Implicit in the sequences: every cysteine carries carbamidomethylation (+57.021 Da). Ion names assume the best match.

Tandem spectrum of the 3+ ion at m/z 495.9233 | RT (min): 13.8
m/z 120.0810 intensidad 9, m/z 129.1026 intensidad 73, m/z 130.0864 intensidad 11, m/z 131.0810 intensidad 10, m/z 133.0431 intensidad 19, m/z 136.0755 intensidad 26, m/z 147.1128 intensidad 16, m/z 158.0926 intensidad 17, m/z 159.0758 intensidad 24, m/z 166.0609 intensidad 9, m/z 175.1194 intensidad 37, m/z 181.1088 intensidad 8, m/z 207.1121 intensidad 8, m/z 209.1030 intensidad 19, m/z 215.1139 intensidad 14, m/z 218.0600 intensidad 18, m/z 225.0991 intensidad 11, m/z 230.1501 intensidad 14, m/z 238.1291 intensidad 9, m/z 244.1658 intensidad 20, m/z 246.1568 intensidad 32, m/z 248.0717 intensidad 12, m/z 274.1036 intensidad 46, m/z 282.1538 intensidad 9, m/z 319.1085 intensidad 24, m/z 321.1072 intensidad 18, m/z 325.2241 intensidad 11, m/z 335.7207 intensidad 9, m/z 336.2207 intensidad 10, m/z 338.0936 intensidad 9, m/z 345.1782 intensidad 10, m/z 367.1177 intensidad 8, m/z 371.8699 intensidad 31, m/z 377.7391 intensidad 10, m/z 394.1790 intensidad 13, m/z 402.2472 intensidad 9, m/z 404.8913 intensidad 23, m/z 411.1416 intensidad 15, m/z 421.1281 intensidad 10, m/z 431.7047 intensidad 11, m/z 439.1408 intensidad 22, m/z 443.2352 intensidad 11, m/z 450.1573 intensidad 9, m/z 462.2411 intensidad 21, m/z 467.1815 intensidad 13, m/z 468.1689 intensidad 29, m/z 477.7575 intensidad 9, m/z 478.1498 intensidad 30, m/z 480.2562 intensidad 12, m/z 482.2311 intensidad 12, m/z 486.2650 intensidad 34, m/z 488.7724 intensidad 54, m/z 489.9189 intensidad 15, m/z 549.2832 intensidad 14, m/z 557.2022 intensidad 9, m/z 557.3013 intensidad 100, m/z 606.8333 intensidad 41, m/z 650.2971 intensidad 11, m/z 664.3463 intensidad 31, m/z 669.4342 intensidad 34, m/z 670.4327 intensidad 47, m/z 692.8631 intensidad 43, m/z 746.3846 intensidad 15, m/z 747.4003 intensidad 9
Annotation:
131.0810 a2
136.0755 Y immonium
158.0926 y1-NH3
159.0758 b2
175.1194 y1
246.1568 y2
274.1036 b3
404.8913 y10+++
443.2352 y11+++
462.2411 y12+++
480.2562 y8-NH3++
486.2650 y4-NH3
488.7724 y8++
489.9189 parent-H2O+++
557.3013 y9++
606.8333 y10++
664.3463 y11++
692.8631 y12++
746.3846 y6-NH3
Interpretation: TGDVHGRYPKEAR, probability 99%
Formula: C63H100N22O20
Theoretical neutral mass: 1484.7484 Da
Precursor error: -0.2 ppm
Explained intensity: 45%
Order not shown by the fragments: G6-E11

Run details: organism=Dicentrarchus labrax. The sample: material: blood serum. The proteins underwent trypsin digestion. These spectra were measured on Orbitrap Exploris 480.